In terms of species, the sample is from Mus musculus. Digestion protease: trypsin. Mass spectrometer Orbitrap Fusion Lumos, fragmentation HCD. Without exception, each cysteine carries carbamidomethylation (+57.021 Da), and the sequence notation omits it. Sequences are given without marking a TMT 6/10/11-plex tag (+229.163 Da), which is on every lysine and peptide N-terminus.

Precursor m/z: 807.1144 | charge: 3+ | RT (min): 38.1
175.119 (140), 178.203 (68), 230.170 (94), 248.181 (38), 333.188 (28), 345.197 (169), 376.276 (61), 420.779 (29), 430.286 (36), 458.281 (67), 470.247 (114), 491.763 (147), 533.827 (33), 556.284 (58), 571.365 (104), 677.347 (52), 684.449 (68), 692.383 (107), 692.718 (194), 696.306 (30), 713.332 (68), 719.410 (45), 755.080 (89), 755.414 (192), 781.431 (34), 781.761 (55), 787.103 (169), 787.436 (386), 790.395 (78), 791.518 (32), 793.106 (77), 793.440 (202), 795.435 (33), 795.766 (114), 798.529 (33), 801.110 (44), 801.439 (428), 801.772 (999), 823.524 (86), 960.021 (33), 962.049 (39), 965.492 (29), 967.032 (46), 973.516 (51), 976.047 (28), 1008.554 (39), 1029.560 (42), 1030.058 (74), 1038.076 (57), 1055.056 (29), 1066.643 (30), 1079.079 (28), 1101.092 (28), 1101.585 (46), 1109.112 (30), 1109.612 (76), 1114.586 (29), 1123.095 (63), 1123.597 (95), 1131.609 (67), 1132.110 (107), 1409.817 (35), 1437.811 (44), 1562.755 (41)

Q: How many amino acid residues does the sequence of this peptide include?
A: Residues: 18.

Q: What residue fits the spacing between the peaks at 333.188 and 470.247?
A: The separation is 137.059, consistent with histidine (H) at residue mass 137.059.

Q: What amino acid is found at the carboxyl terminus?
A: Arginine, R.

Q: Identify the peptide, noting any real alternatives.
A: DILLRPELEELRNEHSAR
Estimated probability: 99%

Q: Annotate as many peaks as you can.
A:
y(1)	175.119
cleaved tag	230.170
y(3)	333.188
b(1)	345.197
b(5)^2	420.779
a(2)	430.286
b(2)	458.281
y(4)	470.247
y(8)^2	491.763
b(7)^2	533.827
y(9)^2	556.284
b(3)	571.365
y(11)^2	677.347
b(4)	684.449
y(17)^3	692.383
y(17)^3 M+1	692.718
y(6)-17	696.306
y(6)	713.332
b(10)^2	719.410
y(13)^2	790.395
p-18^3	801.110
p-17^3	801.439
p-17^3 M+1	801.772
b(5)-17	823.524
y(8)-17	965.492
b(14)-17^2	967.032
y(17)-17^2	1029.560
y(17)-17^2 M+1	1030.058
y(17)^2	1038.076
b(7)	1066.643
b(16)-17^2	1079.079
a(10)	1409.817
b(10)	1437.811
y(13)-17	1562.755